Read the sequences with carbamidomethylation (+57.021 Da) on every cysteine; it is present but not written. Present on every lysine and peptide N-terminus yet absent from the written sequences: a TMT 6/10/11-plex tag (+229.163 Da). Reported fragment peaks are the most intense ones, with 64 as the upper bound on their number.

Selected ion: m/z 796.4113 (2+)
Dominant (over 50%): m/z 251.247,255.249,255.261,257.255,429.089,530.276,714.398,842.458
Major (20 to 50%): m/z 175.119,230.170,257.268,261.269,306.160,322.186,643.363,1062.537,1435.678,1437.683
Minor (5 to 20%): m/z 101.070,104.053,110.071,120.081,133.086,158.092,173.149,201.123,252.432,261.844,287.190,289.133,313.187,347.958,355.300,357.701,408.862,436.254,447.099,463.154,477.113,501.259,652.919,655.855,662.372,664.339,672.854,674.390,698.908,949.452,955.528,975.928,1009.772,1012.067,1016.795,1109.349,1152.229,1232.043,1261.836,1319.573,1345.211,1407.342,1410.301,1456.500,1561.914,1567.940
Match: GQDLAQIMAEMR
Match confidence: secure, 99%
PTMs: only the fixed ones; Chemical formula: C63[13C]4H115N18[15N]O21S2; Error: +1.2 ppm; Explained intensity: 34%; Order not fixed by the main ion series: Q2-D3, M8-E10
Labelled peaks:
* 101.070 = imm(Q)
* 104.053 = imm(M)
* 158.092 = y1-17
* 175.119 = y1
* 230.170 = cleaved tag
* 287.190 = b1
* 289.133 = y2-17
* 306.160 = y2
* 313.187 = int LAQ
* 530.276 = b3
* 643.363 = b4
* 714.398 = b5
* 842.458 = b6
* 949.452 = y8
* 955.528 = b7
* 1062.537 = y9

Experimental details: Species of origin: Cyprinodon variegatus. The sample: run type: fraction series; material: liver; sex: male; TMT mix: 5 ethinyl estradiol 100 ng/L pools and 5 solvent control (DMSO) pools; time: 7 days exposure. Digestion protease: trypsin. For these measurements the instrument was LTQ Orbitrap Elite.